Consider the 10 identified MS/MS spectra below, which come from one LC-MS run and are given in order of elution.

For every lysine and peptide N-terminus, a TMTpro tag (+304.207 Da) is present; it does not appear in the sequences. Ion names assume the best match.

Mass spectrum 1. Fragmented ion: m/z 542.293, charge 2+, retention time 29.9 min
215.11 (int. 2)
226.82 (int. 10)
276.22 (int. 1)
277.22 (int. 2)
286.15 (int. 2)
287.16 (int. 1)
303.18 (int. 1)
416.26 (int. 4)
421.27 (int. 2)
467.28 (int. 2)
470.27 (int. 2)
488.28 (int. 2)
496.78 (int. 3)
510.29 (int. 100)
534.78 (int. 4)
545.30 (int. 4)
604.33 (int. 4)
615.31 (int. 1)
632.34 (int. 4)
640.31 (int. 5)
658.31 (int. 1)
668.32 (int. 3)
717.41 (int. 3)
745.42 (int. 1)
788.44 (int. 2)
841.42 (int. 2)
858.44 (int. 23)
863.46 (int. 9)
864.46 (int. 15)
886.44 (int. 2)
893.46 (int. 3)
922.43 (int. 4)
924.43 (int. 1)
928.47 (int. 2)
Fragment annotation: 215.11 -> y2-NH3; 286.15 -> y3-NH3; 303.18 -> y3; 416.26 -> y4; 510.29 -> prec-CH4SO 2+; 545.30 -> y5; 604.33 -> b3-CH4SO; 615.31 -> y6-NH3; 632.34 -> y6; 668.32 -> b3; 717.41 -> b4-CH4SO; 788.44 -> b5-CH4SO
Putative peptide: M[Oxidation]SEIAGR
Estimated confidence: very likely, 90%
Chemical formula: C38[13C]7H79N11[15N]2O15S; Matched intensity: 57%; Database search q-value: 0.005; Protein match: Phosphate-specific transport system accessory protein PhoU (phoU, Q6MP49)

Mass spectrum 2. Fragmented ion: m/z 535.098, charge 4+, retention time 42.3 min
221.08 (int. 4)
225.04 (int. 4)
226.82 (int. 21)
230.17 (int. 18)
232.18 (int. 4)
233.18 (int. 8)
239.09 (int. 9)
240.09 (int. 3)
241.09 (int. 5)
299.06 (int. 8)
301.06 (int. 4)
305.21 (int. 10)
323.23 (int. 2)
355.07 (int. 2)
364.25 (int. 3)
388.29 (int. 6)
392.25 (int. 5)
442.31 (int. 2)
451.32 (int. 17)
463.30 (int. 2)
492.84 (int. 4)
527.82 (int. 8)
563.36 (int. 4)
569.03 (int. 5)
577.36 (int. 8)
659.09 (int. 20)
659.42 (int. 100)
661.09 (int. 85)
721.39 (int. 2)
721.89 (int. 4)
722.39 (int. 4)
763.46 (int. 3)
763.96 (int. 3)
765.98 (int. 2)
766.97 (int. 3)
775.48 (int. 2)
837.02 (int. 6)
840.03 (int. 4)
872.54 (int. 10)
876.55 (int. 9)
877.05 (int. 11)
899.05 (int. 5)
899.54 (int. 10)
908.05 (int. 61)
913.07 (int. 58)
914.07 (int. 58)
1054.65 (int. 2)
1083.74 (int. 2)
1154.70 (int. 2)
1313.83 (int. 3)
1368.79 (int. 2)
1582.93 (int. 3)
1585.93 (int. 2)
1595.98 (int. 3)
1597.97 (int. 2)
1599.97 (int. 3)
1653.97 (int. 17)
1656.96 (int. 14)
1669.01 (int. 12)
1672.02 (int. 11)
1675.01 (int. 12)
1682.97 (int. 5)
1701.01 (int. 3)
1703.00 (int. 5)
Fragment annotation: 305.21 -> whole tag; 364.25 -> a1; 392.25 -> b1; 442.31 -> y2 2+; 451.32 -> y1; 463.30 -> b3 2+; 492.84 -> y3 2+; 527.82 -> b4 2+; 577.36 -> b5 2+; 1054.65 -> b4; 1083.74 -> y4; 1313.83 -> y6
Putative peptide: SKTEVTKK
Estimated confidence: very likely, 90%
Chemical formula: C71[13C]28H173N15[15N]8O26; Matched intensity: 9%; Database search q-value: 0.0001; Protein match: D-3-phosphoglycerate dehydrogenase (serA, Q6MJ91)

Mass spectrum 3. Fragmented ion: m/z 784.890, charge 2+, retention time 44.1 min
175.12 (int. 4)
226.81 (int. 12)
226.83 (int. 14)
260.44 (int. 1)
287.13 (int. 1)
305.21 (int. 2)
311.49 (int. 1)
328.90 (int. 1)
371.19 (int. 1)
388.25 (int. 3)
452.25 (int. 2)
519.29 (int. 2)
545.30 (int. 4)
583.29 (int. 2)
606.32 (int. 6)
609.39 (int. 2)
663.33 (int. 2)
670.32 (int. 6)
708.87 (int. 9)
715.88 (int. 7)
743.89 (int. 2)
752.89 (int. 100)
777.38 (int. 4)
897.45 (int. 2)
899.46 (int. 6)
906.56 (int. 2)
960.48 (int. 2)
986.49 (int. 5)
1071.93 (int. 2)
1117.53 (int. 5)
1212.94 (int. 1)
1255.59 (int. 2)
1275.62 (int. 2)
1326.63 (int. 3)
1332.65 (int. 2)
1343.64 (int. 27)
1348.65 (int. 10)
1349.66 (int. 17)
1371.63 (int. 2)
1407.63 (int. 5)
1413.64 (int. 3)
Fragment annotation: 175.12 -> y1; 287.13 -> y2-NH3; 305.21 -> whole tag; 452.25 -> b1; 519.29 -> b2-CH4SO; 545.30 -> y4; 583.29 -> b2; 606.32 -> b3-CH4SO; 670.32 -> b3; 752.89 -> prec-CH4SO 2+; 899.46 -> y7; 960.48 -> b6-CH4SO; 986.49 -> y8; 1117.53 -> y9
Putative peptide: M[Oxidation]MSPQEQLER
Estimated confidence: very likely, 90%
Chemical formula: C58[13C]7H110N16[15N]2O22S2; Matched intensity: 51%; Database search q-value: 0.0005; Protein match: Tyrosine--tRNA ligase (tyrS, Q6MNQ2)

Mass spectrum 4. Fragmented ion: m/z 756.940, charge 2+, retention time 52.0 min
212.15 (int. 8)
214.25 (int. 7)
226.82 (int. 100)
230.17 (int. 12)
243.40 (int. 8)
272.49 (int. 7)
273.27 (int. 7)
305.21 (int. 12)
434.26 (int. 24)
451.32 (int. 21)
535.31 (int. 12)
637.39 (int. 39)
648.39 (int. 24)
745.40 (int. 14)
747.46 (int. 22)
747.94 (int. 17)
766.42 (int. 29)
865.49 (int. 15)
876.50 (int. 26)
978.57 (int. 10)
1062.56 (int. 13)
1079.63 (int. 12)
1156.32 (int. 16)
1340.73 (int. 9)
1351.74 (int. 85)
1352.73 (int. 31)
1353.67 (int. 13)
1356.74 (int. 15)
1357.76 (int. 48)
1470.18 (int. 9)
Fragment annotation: 305.21 -> whole tag; 434.26 -> b1; 451.32 -> y1; 535.31 -> b2; 637.39 -> y3; 648.39 -> b3; 747.46 -> b4; 747.94 -> prec-H2O 2+; 766.42 -> y4; 865.49 -> y5; 876.50 -> b5; 978.57 -> y6; 1062.56 -> b7; 1079.63 -> y7
Putative peptide: ETLVEGEK
Estimated confidence: near certain, 99%
Chemical formula: C54[13C]14H115N11[15N]4O22; Matched intensity: 42%; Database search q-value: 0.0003; Protein match: DUF4337 domain-containing protein (Bd2881, Q6MJA0)

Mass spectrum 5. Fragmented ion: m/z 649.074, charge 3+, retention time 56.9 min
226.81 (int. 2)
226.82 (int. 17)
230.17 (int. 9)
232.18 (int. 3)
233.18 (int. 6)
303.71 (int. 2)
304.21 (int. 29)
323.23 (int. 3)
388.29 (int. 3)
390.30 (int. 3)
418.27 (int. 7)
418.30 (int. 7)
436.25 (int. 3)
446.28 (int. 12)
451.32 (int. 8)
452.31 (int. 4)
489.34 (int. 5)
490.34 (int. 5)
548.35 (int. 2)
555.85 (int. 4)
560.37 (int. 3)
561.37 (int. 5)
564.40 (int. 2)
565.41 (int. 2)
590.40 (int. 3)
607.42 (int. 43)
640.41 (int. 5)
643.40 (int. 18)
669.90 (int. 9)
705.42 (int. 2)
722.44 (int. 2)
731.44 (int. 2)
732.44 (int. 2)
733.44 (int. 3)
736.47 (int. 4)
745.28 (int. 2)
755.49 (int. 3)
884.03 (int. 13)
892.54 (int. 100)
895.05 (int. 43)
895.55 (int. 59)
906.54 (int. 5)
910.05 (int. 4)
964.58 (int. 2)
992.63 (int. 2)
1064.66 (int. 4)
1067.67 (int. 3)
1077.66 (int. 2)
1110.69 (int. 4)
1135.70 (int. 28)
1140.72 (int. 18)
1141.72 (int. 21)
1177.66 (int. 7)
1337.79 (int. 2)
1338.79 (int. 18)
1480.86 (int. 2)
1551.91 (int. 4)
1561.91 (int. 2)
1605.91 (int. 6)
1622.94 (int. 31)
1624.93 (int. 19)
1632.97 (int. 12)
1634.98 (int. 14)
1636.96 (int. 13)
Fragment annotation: 304.21 -> y2 2+; 418.27 -> y4 2+; 436.25 -> b1; 555.85 -> b4 2+; 590.40 -> y2-NH3; 607.42 -> y2; 643.40 -> prec-NH3 3+; 669.90 -> b6 2+; 705.42 -> y3-NH3; 722.44 -> y3; 755.49 -> y7 2+; 964.58 -> y5; 1077.66 -> y6; 1110.69 -> b4; 1338.79 -> b6
Putative peptide: MKLEIDKR
Estimated confidence: near certain, 99%
Chemical formula: C68[13C]21H156N16[15N]6O22S; Matched intensity: 22%; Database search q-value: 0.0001; Protein match: Beta sliding clamp (dnaN, Q6MRS0)

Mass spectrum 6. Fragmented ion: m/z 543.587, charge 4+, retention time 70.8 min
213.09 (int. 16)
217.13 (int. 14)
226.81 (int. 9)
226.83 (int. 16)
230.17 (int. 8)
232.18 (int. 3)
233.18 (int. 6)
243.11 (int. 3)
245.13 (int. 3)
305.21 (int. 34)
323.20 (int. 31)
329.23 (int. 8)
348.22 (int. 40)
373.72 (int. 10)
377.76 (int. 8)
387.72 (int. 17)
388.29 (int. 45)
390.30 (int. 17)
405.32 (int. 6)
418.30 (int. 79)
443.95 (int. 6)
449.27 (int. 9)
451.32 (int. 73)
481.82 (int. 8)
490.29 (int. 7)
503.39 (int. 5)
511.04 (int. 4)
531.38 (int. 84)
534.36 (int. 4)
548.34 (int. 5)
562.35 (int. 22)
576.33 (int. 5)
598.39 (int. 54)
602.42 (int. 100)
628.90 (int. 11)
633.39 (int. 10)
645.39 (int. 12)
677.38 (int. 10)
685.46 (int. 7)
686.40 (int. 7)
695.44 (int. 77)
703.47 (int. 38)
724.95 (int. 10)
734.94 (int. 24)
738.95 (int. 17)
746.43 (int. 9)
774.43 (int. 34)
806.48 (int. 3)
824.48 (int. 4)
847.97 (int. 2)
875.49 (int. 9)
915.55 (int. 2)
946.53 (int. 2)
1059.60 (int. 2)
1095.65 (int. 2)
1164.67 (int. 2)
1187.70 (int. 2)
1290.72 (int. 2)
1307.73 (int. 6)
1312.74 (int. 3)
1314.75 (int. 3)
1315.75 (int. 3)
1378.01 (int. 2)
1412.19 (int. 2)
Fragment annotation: 213.09 -> int PD; 217.13 -> int PF-CO; 245.13 -> int PF; 305.21 -> whole tag; 348.22 -> y3 2+; 390.30 -> a1; 418.30 -> b1; 451.32 -> y1; 490.29 -> y7 3+; 503.39 -> a2; 531.38 -> b2; 534.36 -> int KE-CO; 548.34 -> int DK; 562.35 -> int KE; 598.39 -> y2; 602.42 -> b3; 628.90 -> y5 2+; 645.39 -> int PDK; 677.38 -> int DKE; 685.46 -> b4-H2O; 686.40 -> y6 2+; 695.44 -> y3; 703.47 -> b4; 734.94 -> y7 2+; 738.95 -> b8 2+; 746.43 -> int TPDK; 774.43 -> int PDKE; 806.48 -> y4-H2O; 824.48 -> y4; 915.55 -> b6
Putative peptide: LIATPDKEPFK
Estimated confidence: near certain, 99%
Chemical formula: C83[13C]21H170N16[15N]6O26; Matched intensity: 76%; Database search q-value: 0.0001; Protein match: Transcriptional regulator (Bd1163, Q6MNS4)

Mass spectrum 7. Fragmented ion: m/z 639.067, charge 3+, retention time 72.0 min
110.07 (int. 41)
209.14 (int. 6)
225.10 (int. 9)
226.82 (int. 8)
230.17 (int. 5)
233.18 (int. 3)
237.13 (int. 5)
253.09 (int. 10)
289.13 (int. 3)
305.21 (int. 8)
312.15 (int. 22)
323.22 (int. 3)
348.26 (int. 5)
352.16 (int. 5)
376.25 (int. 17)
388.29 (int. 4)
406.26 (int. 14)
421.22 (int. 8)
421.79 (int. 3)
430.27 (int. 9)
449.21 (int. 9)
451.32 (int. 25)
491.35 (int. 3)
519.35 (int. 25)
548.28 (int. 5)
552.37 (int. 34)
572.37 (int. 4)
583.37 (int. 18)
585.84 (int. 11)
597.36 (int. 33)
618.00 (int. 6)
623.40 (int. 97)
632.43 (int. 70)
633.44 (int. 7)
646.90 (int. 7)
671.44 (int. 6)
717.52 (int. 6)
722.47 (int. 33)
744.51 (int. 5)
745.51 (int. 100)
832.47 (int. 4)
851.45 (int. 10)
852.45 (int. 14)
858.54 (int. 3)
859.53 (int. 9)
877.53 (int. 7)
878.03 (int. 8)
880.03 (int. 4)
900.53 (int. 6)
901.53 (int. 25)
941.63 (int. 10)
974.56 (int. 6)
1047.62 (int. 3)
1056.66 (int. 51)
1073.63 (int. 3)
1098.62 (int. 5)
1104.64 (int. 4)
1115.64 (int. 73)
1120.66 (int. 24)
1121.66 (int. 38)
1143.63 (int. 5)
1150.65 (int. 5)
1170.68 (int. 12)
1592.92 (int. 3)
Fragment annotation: 110.07 -> immonium H; 209.14 -> int HV-CO; 225.10 -> int DH-CO; 237.13 -> int HV; 253.09 -> int DH; 305.21 -> whole tag; 312.15 -> int PVD; 352.16 -> int VDH; 406.26 -> b1; 430.27 -> y5 2+; 449.21 -> int PVDH; 451.32 -> y1; 491.35 -> a2; 519.35 -> b2; 548.28 -> int PVDHV; 552.37 -> y2; 585.84 -> y8 2+; 597.36 -> b8 2+; 623.40 -> y3; 632.43 -> b3; 646.90 -> b9 2+; 717.52 -> a4; 722.47 -> y4; 745.51 -> b4; 859.53 -> y5; 941.63 -> b6; 974.56 -> y6; 1056.66 -> b7; 1073.63 -> y7; 1170.68 -> y8
Putative peptide: TILLPVDHVATK
Estimated confidence: near certain, 99%
Chemical formula: C76[13C]14H153N17[15N]4O23; Matched intensity: 66%; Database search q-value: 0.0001; Protein match: Phosphoglycerate kinase (pgk, P62410)

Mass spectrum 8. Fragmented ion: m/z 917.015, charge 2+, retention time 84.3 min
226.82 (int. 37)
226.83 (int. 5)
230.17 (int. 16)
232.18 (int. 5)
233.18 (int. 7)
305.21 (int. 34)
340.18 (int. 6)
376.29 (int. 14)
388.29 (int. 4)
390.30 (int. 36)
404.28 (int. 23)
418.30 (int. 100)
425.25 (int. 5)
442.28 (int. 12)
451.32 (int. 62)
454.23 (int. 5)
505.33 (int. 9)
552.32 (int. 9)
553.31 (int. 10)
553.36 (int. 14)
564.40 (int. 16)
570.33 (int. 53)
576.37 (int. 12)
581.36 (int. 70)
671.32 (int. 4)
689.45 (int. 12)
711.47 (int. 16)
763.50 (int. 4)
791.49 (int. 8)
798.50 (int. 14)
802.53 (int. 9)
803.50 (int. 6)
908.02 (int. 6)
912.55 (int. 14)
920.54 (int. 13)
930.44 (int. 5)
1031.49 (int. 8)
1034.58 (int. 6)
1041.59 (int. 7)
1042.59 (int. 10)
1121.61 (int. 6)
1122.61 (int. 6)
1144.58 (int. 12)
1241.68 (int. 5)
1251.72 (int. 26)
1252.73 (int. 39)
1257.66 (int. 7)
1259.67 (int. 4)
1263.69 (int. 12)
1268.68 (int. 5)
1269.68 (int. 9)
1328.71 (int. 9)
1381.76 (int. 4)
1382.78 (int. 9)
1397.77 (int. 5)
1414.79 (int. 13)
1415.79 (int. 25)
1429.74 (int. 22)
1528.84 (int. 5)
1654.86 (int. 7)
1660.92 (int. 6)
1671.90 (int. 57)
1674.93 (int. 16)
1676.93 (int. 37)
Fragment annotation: 305.21 -> whole tag; 376.29 -> a1; 404.28 -> b1; 425.25 -> y4-NH3; 442.28 -> y4; 454.23 -> int DQPL; 505.33 -> b2; 553.31 -> y5-NH3; 570.33 -> y5; 576.37 -> b3; 689.45 -> b4; 802.53 -> b5; 908.02 -> prec-H2O 2+; 930.44 -> y8; 1031.49 -> y9; 1144.58 -> y10; 1257.66 -> y11; 1263.69 -> b9; 1328.71 -> y12; 1429.74 -> y13
Putative peptide: VTALLTNMDQPLGR
Estimated confidence: near certain, 99%
Chemical formula: C73[13C]7H138N20[15N]2O24S; Matched intensity: 27%; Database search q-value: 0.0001; Protein match: thymidine phosphorylase (pdp, Q6MGR7)

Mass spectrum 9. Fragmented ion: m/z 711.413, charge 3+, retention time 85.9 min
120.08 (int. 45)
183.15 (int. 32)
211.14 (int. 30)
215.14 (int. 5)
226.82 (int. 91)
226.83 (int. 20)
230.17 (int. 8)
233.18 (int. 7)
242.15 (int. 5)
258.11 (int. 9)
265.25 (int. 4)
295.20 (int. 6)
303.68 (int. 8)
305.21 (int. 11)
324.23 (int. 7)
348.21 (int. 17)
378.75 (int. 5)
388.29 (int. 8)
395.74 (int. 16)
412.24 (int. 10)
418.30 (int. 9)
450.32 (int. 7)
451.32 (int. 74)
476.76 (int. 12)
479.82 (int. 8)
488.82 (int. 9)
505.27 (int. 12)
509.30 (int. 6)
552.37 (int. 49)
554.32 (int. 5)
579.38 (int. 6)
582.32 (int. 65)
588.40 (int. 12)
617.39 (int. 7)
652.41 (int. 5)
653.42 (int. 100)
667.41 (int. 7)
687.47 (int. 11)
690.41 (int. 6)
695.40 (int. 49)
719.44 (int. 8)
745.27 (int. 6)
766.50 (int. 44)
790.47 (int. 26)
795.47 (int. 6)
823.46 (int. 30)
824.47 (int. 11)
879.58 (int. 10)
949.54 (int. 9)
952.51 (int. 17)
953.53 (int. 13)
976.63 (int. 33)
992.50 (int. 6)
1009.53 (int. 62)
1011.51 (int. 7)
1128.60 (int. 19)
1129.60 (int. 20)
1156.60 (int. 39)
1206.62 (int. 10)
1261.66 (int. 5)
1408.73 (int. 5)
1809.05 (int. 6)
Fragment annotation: 120.08 -> immonium F; 183.15 -> int PL-CO; 211.14 -> int PL; 215.14 -> int LT; 242.15 -> int LQ; 258.11 -> int QE; 305.21 -> whole tag; 324.23 -> int PLL; 451.32 -> y1; 479.82 -> y6-H2O 2+; 488.82 -> y6 2+; 552.37 -> y2; 554.32 -> a2; 582.32 -> b2; 653.42 -> y3; 667.41 -> a3; 695.40 -> b3; 766.50 -> y4; 795.47 -> a4; 823.46 -> b4; 824.47 -> y12-NH3 2+; 879.58 -> y5; 952.51 -> b5; 976.63 -> y6; 992.50 -> b6-NH3; 1009.53 -> b6; 1128.60 -> a7; 1129.60 -> a7 13C; 1156.60 -> b7
Putative peptide: YNLQEGFPLLTTK
Estimated confidence: near certain, 99%
Chemical formula: C87[13C]14H160N18[15N]4O27; Matched intensity: 68%; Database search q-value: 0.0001; Protein match: Thymidylate synthase (thyA, Q6MID2)

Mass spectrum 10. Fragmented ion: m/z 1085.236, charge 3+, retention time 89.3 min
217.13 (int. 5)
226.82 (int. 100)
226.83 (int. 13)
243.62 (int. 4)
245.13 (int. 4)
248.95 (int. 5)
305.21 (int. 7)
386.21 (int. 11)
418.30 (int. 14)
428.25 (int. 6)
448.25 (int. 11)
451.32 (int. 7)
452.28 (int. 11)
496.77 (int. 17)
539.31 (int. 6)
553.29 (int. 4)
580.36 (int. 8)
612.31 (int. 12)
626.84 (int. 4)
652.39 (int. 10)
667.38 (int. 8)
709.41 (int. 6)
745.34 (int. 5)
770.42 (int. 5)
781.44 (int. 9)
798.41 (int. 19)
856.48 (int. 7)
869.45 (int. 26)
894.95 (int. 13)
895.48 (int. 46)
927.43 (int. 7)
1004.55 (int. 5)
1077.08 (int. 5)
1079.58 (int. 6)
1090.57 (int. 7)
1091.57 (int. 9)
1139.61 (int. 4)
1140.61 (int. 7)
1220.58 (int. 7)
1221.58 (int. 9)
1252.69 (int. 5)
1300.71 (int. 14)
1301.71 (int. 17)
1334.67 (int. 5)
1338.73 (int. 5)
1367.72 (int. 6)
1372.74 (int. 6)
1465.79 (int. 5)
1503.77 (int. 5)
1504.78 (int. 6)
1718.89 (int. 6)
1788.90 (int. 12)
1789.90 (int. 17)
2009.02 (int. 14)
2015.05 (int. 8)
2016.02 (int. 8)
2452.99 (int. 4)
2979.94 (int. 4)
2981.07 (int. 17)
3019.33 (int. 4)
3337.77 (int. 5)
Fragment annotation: 305.21 -> whole tag; 386.21 -> y4; 418.30 -> b1; 612.31 -> y6; 652.39 -> b3; 781.44 -> b4; 894.95 -> y17 2+; 895.48 -> b5; 927.43 -> y8; 1139.61 -> b7; 1220.58 -> y11; 1221.58 -> y11 13C; 1252.69 -> b8; 1465.79 -> b11; 1503.77 -> y14; 1504.78 -> y14 13C; 1788.90 -> y17; 1789.90 -> y17 13C
Putative peptide: IYAENPFLGGVPSTGLLGHVEWPEGPGR
Estimated confidence: very likely, 90%
Chemical formula: C144[13C]7H226N36[15N]2O42; Matched intensity: 31%; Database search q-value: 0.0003; Protein match: Pyruvate carboxylase (Bd3578, Q6MHG7)
Likely co-fragmented peptide: FSQMAPISFFEEK/2 at m/z 1085.08, with 451.32 -> y1; 539.31 -> b2; 580.36 -> y2; 667.38 -> b3; 709.41 -> y3; 798.41 -> b4; 856.48 -> y4; 869.45 -> b5; 1079.58 -> b7; 1090.57 -> y6; 1300.71 -> y8

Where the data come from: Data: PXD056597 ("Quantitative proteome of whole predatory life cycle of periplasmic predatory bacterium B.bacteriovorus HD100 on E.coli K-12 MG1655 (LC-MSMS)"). The sample originates from Bdellovibrio bacteriovorus HD100. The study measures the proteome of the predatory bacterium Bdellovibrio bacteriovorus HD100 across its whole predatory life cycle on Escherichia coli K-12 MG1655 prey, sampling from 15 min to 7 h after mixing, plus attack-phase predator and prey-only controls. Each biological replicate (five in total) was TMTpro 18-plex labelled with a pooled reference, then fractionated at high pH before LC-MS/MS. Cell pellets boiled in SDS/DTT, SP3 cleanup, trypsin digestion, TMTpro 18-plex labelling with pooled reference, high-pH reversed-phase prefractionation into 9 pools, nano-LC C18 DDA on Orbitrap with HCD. The sample: strain: HD100 and K-12 MG1655; material: cell pellet; genotype: wild type; medium: Ca/HEPES buffer. Enzymatic digestion was performed using trypsin. Analysis was carried out on Orbitrap Fusion Lumos.